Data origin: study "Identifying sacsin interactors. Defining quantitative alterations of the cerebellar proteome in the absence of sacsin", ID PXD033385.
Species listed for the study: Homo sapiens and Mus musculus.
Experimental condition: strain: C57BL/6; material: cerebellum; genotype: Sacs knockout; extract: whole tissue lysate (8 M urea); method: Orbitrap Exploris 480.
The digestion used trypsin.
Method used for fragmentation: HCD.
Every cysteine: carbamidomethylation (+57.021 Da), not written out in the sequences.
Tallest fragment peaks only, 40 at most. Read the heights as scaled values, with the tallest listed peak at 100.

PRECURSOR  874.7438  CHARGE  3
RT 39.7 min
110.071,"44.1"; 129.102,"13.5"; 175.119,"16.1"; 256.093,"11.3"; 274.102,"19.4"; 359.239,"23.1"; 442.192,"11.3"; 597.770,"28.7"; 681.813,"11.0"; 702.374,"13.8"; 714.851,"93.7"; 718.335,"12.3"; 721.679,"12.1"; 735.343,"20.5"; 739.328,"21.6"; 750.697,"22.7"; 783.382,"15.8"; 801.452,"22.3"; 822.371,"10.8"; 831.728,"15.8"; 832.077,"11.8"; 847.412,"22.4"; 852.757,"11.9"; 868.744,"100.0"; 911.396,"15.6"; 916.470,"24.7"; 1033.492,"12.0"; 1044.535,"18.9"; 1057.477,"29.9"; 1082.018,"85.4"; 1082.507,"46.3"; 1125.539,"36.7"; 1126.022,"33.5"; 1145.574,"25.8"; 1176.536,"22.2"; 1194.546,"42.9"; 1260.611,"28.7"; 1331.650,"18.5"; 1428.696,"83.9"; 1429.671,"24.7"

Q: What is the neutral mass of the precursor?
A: First m/z − 1.00728, then × 3: 2621.210 Da.

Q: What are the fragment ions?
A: y1 +R at 175.119 | y3 +AL at 359.239 | y6 +VED at 702.374 | y7 +V at 801.452 | y8 +D at 916.470 | y9 +Q at 1044.535 | y10 +T at 1145.574 | y11 +D at 1260.611 | y12 +A at 1331.650 | y13 +P at 1428.696 | y13++ at 714.851 | y14++ +H at 783.382 | y16++ +GA at 847.412 | y19++ +KED at 1033.492 | y20++ +P at 1082.018 | y21++ +S at 1125.539 | y24+++ +GSV at 831.728 | b3 +EGS at 274.102 | b11 at 1057.477 | b12 +H at 1194.546 | b12++ at 597.770 | b14++ +PA at 681.813 | b15++ +D at 739.328 | b18++ +TQD at 911.396 | b3-H2O at 256.093 | b5-H2O at 442.192 | b12-H2O at 1176.536 | precursor-H2O+++ at 868.744 | immonium H at 110.071

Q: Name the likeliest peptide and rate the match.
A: EGSVSPKEDGAHPADTQDVVEDALR
Probability correct: 99%
Other contenders: none